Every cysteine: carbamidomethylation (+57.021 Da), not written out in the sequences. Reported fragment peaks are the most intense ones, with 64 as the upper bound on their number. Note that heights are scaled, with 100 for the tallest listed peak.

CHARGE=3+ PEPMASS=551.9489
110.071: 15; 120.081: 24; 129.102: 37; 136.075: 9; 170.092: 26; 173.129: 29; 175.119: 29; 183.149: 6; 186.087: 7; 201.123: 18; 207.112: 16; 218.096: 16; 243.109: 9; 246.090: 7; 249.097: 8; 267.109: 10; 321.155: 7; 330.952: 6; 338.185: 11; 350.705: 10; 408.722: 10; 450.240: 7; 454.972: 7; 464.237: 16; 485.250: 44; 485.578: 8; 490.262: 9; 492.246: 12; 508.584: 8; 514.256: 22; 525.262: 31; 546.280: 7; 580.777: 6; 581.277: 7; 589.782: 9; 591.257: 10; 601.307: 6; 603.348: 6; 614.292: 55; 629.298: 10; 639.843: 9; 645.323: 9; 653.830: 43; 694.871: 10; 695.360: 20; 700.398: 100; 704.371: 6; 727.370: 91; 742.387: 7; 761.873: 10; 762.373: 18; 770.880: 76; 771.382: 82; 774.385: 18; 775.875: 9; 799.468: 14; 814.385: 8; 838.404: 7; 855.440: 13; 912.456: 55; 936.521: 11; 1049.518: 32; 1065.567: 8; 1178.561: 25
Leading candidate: LSFKEHGQIEFYR (0.99)
Molecular formula: C77H112N20O21; Calculated mass: 1652.8311 Da; Precursor error: -3.8 ppm; Cleavages seen: 12 of 12; Protein's organism: Homo sapiens; Measured neutral mass: 1652.825 Da; Order taken from the database: none
Annotation: y1 175.119 | y2 338.185 | y3 485.250 | y4 614.292 | y5 727.370 | y6 855.440 | y7 912.456 | y8 1049.518 | y8++ 525.262 | y9 1178.561 | y9++ 589.782 | y10++ 653.830 | y12++ 770.880 | y12+++ 514.256 | b2 201.123 | b6 742.387 | b8++ 464.237 | y2-NH3 321.155 | y6-NH3 838.404 | y9-H2O++ 580.777 | y10-NH3++ 645.323 | y12-H2O++ 761.873 | y12-NH3++ 762.373 | a2 173.129 | precursor-NH3+++ 546.280 | internal GQ 186.087 | internal EH-H2O 249.097 | internal EH 267.109 | internal SFKE 492.246 | Imm-H 110.071 | Imm-F 120.081 | Imm-Y 136.075 | y9-H2O++ iso1 581.277 | y12++ iso1 771.382

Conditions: Organism(s): Homo sapiens. Digestion was done with trypsin. The spectra were recorded with HCD fragmentation.